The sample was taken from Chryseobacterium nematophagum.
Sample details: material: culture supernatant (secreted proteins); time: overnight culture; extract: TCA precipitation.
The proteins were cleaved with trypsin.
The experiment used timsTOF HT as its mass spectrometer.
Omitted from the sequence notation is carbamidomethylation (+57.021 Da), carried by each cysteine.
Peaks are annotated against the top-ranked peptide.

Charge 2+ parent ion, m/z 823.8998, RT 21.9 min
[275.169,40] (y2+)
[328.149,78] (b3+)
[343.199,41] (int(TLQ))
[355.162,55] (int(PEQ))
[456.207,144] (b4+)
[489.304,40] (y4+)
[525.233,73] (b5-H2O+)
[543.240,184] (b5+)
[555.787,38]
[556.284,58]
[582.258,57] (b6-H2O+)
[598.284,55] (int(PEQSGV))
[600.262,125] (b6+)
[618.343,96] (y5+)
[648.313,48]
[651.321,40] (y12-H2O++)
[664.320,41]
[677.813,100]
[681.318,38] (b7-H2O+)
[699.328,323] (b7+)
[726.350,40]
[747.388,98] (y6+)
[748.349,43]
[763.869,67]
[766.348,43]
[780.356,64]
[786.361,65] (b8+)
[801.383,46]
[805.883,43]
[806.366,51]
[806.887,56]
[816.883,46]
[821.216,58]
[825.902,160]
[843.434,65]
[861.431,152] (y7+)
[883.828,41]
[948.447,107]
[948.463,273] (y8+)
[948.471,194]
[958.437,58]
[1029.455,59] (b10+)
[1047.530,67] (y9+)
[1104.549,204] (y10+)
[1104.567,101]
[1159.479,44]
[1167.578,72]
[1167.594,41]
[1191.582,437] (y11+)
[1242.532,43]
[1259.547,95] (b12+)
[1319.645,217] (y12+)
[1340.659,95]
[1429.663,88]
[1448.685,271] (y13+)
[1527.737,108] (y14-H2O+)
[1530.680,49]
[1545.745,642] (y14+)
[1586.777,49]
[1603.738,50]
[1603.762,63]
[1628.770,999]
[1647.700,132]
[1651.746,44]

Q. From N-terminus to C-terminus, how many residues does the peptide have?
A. The peptide is 15 residues long.

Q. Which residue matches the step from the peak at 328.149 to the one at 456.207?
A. Between the peaks lies a gap of 128.058, matching glutamine (Q), for which the residue mass is 128.059.

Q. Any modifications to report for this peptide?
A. Modifications to report: none.

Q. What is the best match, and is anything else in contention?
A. TPEQSGVSNEETLQK
Confidence: 99%

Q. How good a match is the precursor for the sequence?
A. With a calculated m/z of 823.8970, the error comes to +3.4 ppm.

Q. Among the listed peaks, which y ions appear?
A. y2, y4, y5, y6, y7, y8, y9, y10, y11, y12, y13 and y14.